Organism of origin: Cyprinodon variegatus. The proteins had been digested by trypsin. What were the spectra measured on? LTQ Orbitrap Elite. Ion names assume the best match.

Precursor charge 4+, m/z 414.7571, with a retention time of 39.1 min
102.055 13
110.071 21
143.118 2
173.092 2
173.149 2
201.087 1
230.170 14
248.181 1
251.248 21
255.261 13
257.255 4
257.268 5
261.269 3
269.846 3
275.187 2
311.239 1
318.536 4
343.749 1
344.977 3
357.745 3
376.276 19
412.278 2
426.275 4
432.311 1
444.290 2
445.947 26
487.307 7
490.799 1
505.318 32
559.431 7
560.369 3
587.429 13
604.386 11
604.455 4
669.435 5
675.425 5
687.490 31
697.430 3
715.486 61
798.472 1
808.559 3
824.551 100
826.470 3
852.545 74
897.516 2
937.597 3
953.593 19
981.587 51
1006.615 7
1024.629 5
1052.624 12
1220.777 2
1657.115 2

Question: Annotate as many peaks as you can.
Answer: 376.276 is y1, 505.318 is y2, 604.386 is y3, 675.425 is y4, 587.429 is b1, 715.486 is b2, 852.545 is b3, 981.587 is b4, 1052.624 is b5, 487.307 is y2-18, 559.431 is a1, 687.490 is a2, 824.551 is a3, 953.593 is a4, 1024.629 is a5, 173.092 is internal EA-28, 201.087 is internal EA, 102.055 is imm. E, 110.071 is imm. H, 230.170 is tag ion

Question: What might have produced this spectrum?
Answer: (tmt)-K(tmt)QHEAVEK(tmt), probability 99%

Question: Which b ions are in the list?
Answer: b1, b2, b3, b4 and b5.

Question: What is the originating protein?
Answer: C-type lectin domain family 17, member A-like (A0A3Q2EJN7), residues 126 to 133; number of other genes with the same peptide: 1.

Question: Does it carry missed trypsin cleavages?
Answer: Missed sites: 1, after K1.